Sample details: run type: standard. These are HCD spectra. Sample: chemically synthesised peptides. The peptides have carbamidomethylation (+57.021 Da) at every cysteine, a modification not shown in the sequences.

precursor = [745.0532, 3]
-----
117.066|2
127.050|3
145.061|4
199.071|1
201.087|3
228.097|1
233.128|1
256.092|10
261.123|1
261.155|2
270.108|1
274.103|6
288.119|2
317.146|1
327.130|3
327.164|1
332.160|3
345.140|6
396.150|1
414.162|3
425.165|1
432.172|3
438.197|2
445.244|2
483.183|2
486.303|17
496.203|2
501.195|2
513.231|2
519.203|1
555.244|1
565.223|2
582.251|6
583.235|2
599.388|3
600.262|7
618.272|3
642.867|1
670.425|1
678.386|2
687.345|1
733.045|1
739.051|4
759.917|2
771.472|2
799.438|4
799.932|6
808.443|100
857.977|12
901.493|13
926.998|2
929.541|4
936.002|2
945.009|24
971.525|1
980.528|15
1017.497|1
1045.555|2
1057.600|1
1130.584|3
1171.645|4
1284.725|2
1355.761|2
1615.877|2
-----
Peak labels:
ion	m/z
y(2)+ +NK	261.155
y(4)+ +PK	486.303
y(5)+ +L	599.388
y(6)+ +A	670.425
y(7)+ +T	771.472
y(9)+ +GT	929.541
y(10)+ +Q	1057.600
y(11)+ +N	1171.645
y(12)+ +L	1284.725
y(12)++	642.867
y(13)+ +A	1355.761
y(13)++	678.386
y(14)++ +Y	759.917
y(15)+ +P	1615.877
y(15)++	808.443
y(16)++ +V	857.977
y(17)++ +S	901.493
y(18)++ +S	945.009
y(19)++ +A	980.528
b(2)+ +GS	145.061
b(3)+ +E	274.103
b(4)+ +A	345.140
b(5)+ +S	432.172
b(6)+ +S	519.203
b(7)+ +V	618.272
y(15)-H2O++	799.438
y(15)-NH3++	799.932
y(18)-H2O++	936.002
y(19)-H2O++	971.525
b(2)-H2O+	127.050
b(3)-H2O+	256.092
b(4)-H2O+	327.130
b(5)-H2O+	414.162
b(6)-H2O+	501.195
b(7)-H2O+	600.262
a(2)+	117.066
a(4)+	317.146
p-H2O+++	739.051
int(EA)	201.087
int(PY-CO)	233.128
int(PY)	261.123
int(SEA-H2O)	270.108
int(SEA)	288.119
int(PYA)	332.160
int(PYAL)	445.244
int(PYALNQ)	687.345
Likeliest peptide: GSEASSVPYALNQGTTALPKNK - 0.99
Modifications: none; Chemical formula: C96H157N27O34; Monoisotopic mass: 2232.1386 Da; Precursor mass error: -0.4 ppm; Bond coverage: 17 of 21; Order not fixed by the main ion series: G1-S2, G14-T15, P19-K20, N21-K22